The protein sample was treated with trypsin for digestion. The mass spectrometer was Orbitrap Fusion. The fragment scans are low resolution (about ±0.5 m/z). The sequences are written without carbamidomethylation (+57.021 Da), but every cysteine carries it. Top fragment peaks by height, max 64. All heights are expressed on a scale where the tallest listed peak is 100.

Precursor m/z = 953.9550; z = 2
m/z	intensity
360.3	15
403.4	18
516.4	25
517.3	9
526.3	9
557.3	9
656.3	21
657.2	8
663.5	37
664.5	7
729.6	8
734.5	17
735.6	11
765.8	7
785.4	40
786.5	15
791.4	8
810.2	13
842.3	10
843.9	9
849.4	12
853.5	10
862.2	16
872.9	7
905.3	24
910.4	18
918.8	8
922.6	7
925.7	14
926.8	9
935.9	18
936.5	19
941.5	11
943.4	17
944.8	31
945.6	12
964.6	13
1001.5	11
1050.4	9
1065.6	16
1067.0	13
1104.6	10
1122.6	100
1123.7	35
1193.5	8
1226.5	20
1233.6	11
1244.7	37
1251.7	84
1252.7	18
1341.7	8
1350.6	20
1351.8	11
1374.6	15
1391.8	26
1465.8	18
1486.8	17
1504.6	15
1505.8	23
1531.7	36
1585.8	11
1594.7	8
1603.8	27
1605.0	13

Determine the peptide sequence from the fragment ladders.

Given a precursor m/z of 953.9550 and a charge of 2+, the neutral mass equals 1905.895 Da.

y series, reading in from the C-terminus, initial value water plus a proton (19.018):
y(n) 403.4: +384.4 = an unassigned stretch
y(n) 516.4: +113.0 = L/I
y(n) 663.5: +147.1 = F
y(n) 734.5: +71.0 = A
y(n) 849.4: +114.9 = D
y(n) 964.6: +115.2 = D
y(n) 1065.6: +101.0 = T
y(n) 1122.6: +57.0 = G
y(n) 1251.7: +129.1 = E
y(n) 1350.6: +98.9 = V
y(n) 1465.8: +115.2 = D
y(n) 1594.7: +128.9 = E
The whole peptide (MH+) lies 312.2 above the last y ion, matching maybe R + R

Starting from a proton (1.007), the b series reads from the N-terminus:
b(n) 557.3: +556.3 = an unassigned stretch
b(n) 656.3: +99.0 = V
b(n) 785.4: +129.1 = E
b(n) 842.3: +56.9 = G
b(n) 943.4: +101.1 = T
b(n) 1244.7: +301.3 = perhaps D + W (order unknown)
b(n) 1391.8: +147.1 = F
b(n) 1504.6: +112.8 = L/I
b(n) 1603.8: +99.2 = V
(MH+ - H2O) less the final b ion: 285.1 = perhaps E + R, or V + W (order unknown)

Reading, N- to C-terminus: <312.2>EDVEGTDDAFLV<285.1> (unresolved stretches are given as masses). L stands for leucine or isoleucine, which have the same mass.

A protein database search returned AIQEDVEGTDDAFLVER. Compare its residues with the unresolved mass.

AIQ weighs 312.180, for the gap of 312.2.
ER weighs 285.144, for the gap of 285.1.
The whole peptide comes to 1905.896 Da, against 1905.895 measured.

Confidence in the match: very high, 99%
Peak annotations: 403.4 is y3, 516.4 is y4, 517.3 is y4 13C, 557.3 is b5, 656.3 is b6, 657.2 is b6 13C, 663.5 is y5, 664.5 is y5 13C, 734.5 is y6, 785.4 is b7, 786.5 is b7 13C, 842.3 is b8, 849.4 is y7, 862.2 is y15++, 918.8 is y16++, 943.4 is b9, 944.8 is p-H2O++, 964.6 is y8, 1065.6 is y9, 1104.6 is y10-H2O, 1122.6 is y10, 1123.7 is y10 13C, 1226.5 is b12-H2O, 1233.6 is y11-H2O, 1244.7 is b12, 1251.7 is y11, 1252.7 is y11 13C, 1350.6 is y12, 1351.8 is y12 13C, 1374.6 is b13-NH3, 1391.8 is b13, 1465.8 is y13, 1486.8 is b14-H2O, 1504.6 is b14, 1585.8 is b15-H2O, 1594.7 is y14, 1603.8 is b15